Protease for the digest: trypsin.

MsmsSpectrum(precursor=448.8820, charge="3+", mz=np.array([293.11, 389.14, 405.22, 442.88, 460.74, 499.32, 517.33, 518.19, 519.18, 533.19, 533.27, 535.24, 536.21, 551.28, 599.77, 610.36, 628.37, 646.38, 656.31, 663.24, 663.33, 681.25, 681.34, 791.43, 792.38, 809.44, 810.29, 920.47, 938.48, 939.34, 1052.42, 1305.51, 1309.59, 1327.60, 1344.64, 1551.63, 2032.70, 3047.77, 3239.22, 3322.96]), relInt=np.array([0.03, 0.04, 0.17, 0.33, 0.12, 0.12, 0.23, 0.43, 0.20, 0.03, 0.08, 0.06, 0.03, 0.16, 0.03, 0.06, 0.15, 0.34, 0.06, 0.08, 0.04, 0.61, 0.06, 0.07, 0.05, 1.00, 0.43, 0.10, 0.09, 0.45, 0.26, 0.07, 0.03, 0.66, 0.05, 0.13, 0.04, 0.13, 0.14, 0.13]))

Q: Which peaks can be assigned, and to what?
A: YE internal (293.11), b3-H2O (389.14), y6++ (405.22), parent-H2O+++ (442.88), y7-H2O++ (460.74), y4-H2O (499.32), y4 (517.33), b4-H2O (518.19), YEEL internal (535.24), y8++ (551.28), b9++ (599.77), y5-H2O (628.37), y5 (646.38), b5-H2O (681.25), y6-H2O (791.43), y6 (809.44), b6-H2O (810.29), y7-H2O (920.47), y7 (938.48), b7-H2O (939.34), b8-H2O (1052.42)

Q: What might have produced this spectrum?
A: QDYEYEELKK (very strong)

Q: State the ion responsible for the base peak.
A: m/z 809.44 is y6: the last 6 residues (YEELKK), charge 1+.

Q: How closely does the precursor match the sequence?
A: Referenced to the computed m/z of 448.8821, the error is -0.3 ppm.